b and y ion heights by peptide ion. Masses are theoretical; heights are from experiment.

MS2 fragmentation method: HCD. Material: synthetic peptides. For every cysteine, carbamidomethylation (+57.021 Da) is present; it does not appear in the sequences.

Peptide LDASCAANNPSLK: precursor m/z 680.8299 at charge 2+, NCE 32
```
147.113, 17 "y1"
229.118, 92 "b2"
260.197, 10 "y2"
300.155, 34 "b3"
347.229, 8 "y3"
387.187, 11 "b4"
444.282, 82 "y4"
487.740, 12 "y9²⁺"
531.256, 7 "y10²⁺"
547.218, 2 "b5"
558.325, 20 "y5"
566.774, 2 "y11²⁺"
618.255, 5 "b6"
672.367, 39 "y6"
689.292, 2 "b7"
743.405, 77 "y7"
814.442, 100 "y8"
917.378, 2 "b9"
974.472, 70 "y9"
1061.504, 51 "y10"
1132.542, 29 "y11"
1247.568, 15 "y12"
```

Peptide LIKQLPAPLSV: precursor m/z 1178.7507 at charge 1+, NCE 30
```
205.118, 3 "y2"
227.175, 6 "b2"
355.270, 8 "b3"
415.255, 95 "y4"
483.329, 56 "b4"
486.292, 10 "y5"
583.345, 100 "y6"
596.413, 60 "b5"
693.466, 7 "b6"
696.429, 27 "y7"
764.503, 30 "b7"
824.488, 4 "y8"
861.556, 2 "b8"
952.583, 17 "y9"
974.640, 10 "b9"
1061.672, 5 "b10"
```

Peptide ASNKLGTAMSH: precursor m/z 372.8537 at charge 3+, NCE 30
```
156.077, 100 "y1"
159.076, 22 "b2"
243.109, 73 "y2"
374.149, 29 "y3"
401.214, 4 "b4"
422.721, 14 "y8²⁺"
445.186, 26 "y4"
479.742, 4 "y9²⁺"
523.258, 9 "y10²⁺"
546.234, 8 "y5"
571.320, 5 "b6"
603.255, 54 "y6"
672.367, 3 "b7"
716.340, 38 "y7"
844.435, 5 "y8"
```